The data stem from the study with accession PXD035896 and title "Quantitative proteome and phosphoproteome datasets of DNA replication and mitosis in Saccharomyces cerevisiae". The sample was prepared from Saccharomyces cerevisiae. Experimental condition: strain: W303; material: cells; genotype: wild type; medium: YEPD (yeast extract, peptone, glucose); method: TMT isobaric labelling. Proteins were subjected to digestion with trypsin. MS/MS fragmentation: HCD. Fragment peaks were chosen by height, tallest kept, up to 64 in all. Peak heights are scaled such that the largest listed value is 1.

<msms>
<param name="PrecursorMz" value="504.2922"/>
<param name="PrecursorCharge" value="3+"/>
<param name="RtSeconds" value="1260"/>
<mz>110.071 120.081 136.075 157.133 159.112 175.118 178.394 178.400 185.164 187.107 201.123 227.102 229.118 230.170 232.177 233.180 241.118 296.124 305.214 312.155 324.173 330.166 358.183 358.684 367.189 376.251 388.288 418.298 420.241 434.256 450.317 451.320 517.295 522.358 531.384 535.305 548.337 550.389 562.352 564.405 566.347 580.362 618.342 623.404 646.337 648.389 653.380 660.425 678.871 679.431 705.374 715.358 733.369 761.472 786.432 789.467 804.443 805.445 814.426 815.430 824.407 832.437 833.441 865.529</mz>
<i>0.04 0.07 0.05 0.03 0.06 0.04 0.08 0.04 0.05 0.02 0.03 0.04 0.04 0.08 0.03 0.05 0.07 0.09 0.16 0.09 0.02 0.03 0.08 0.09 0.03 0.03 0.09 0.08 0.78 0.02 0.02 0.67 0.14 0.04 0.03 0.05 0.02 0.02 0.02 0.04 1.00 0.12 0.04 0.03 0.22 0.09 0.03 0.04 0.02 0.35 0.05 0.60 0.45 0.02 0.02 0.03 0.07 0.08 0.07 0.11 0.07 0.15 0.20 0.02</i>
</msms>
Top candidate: [TMTpro]-DPESVIDK[TMTpro], firm, 99%
Modified residues: a TMTpro tag on the N-terminus and a TMTpro tag on K8 | Chemical formula: C54[13C]14H113N11[15N]4O22 | Precursor error: +0.8 ppm | Explained intensity: 68% | Bonds covered: 7 of 7 | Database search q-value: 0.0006 | Protein: Ino eighty subunit 5 (IES5, P40060) | Position in protein: 5-12 | Order taken from the database: none
Explained peaks:
- y1, 451.32
- y2, 566.35
- y3, 679.43
- y5, 865.53
- b1, 420.24
- b2, 517.30
- b3, 646.34
- b4, 733.37
- b5, 832.44
- y2-H2O, 548.34
- y4-NH3, 761.47
- b4-H2O, 715.36
- b5-H2O, 814.43
- a3, 618.34
- a4, 705.37
- a5, 804.44
- int. SV-CO, 159.11
- int. SV, 187.11
- int. ID-CO, 201.12
- int. PE, 227.10
- int. ID, 229.12
- cleaved tag, 305.21